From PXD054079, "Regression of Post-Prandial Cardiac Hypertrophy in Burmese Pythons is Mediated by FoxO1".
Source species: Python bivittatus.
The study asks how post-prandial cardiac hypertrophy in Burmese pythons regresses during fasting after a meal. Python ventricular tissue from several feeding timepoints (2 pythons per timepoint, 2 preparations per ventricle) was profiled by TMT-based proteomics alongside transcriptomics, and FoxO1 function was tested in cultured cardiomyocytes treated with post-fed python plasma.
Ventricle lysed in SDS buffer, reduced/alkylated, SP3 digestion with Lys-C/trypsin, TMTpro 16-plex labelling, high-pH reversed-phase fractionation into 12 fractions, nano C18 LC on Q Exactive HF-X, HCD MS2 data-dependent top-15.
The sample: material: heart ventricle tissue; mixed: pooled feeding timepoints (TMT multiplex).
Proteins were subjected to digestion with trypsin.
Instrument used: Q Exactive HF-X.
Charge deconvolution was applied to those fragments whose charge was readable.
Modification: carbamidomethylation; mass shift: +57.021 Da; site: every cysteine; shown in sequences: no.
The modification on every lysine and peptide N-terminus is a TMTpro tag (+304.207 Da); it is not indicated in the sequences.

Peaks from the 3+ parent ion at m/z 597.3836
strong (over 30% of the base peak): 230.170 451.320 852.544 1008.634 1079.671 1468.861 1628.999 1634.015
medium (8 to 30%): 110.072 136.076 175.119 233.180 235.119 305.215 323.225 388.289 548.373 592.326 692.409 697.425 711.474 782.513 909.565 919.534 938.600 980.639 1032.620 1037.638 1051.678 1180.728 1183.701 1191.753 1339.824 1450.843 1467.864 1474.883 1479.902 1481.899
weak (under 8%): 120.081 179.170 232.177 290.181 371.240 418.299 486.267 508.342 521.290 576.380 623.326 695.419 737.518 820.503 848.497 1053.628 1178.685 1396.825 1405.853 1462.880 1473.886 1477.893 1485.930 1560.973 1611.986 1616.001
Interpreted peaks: 1079.671 b5, 451.320 y1, 1008.634 b4, 852.544 b2, 980.639 a4, 782.513 y4, 938.600 y6, 305.215 cleaved tag, 711.474 y3, 909.565 b3, 1051.678 a5, 1339.824 b7, 120.081 imm(F), 1053.628 y7, 737.518 b1
Likeliest peptide: KDGVALFK
Reliability: 99%
Elemental formula: C65[13C]21H143N13[15N]6O20; Monoisotopic mass: 1789.1283 Da; Precursor error: +0.4 ppm; Backbone bonds with an ion: 6 of 7; Protein: Protein disulfide-isomerase (P4HB, A0A9F2R4S6); Taxon: Python bivittatus